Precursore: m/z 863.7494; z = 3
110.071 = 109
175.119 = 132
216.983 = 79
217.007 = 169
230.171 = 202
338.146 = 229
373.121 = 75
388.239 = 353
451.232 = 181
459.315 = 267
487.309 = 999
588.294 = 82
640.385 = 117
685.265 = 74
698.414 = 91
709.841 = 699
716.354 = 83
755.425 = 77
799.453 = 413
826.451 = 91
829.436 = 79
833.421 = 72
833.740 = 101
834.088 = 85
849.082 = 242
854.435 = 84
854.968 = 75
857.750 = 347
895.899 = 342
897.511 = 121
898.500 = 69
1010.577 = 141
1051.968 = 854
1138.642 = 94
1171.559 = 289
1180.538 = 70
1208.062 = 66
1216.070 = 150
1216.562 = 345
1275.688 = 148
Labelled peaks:
m/z 175.12: y1
m/z 709.84: y10++
m/z 895.90: y13++
m/z 1051.97: y17++
m/z 388.24: b2
m/z 487.31: b3
m/z 799.45: b7
m/z 1171.56: b10
m/z 1208.06: b19++
m/z 459.32: a3
m/z 857.75: parent-H2O+++
m/z 373.12: int(PC[Carbamidomethyl]D)
m/z 230.17: cleaved tag
Sequences that fit:
- [TMT6plex]-GTVPGGTPC[Carbamidomethyl]DSSSGTC[Carbamidomethyl]FC[Carbamidomethyl]K[TMT6plex]R [probable, 90%]
Mods: a TMT 6/10/11-plex tag on the N-terminus, carbamidomethylation on C9, carbamidomethylation on C16, carbamidomethylation on C18 and a TMT 6/10/11-plex tag on K19
Chemical formula: C100[13C]8H175N29[15N]2O36S3
Intensity explained: 61%
Cleavages seen: 5 of 19
Taxon: Rattus norvegicus

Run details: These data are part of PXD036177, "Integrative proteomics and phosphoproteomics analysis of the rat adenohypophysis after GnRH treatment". The material is from Rattus norvegicus. Experimental condition: material: adenohypophysis; multiplexed conditions: negative control and GnRH (gonadorelin) treated. Digestion protease: trypsin. The measurements used Q Exactive HF as the mass spectrometer and HCD for fragmentation.